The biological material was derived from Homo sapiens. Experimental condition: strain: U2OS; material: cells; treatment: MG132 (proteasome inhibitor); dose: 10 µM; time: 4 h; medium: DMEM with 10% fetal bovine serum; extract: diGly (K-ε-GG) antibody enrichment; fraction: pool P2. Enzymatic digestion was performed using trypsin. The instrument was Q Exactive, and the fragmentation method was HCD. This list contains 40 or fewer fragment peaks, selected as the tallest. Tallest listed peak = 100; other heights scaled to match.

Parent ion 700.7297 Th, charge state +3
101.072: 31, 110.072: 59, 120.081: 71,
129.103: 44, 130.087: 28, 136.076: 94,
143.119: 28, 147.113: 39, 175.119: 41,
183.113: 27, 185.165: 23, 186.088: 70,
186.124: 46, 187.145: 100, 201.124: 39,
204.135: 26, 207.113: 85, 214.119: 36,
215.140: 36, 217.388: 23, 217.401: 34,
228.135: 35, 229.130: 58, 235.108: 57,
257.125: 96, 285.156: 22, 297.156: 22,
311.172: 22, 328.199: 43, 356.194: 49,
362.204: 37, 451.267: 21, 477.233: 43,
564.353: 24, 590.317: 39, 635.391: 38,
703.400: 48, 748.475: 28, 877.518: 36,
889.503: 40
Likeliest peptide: AGGAVLTK[GG]ATVQSVLLDSAGK
Assignment confidence: very high
Modified residues: a diglycine remnant of ubiquitin on K8 | Formula: C90H158N26O31 | Theoretical neutral mass: 2099.1586 Da | Precursor mass error: +4.1 ppm | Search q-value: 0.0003 | From protein: All-trans-retinol 13,14-reductase (RETSAT, Q6NUM9) | Position in protein: 310-330 | Protein's organism: Homo sapiens | Neutral mass: 2099.167 Da | Stretches of unproven order: A1-G3, L6-Q12, S13-V14, S18-A19
Peak assignments: 101.072 (a2), 129.103 (y1-H2O), 130.087 (y1-NH3), 147.113 (y1), 186.088 (b3), 186.124 (y2-H2O), 204.135 (y2), 228.135 (internal-GAV), 229.130 (a4), 257.125 (b4), 285.156 (internal-GGAV), 328.199 (a5), 356.194 (b5), 362.204 (y4), 451.267 (b6-H2O), 477.233 (y5), 590.317 (y6), 703.400 (y7), 889.503 (y9)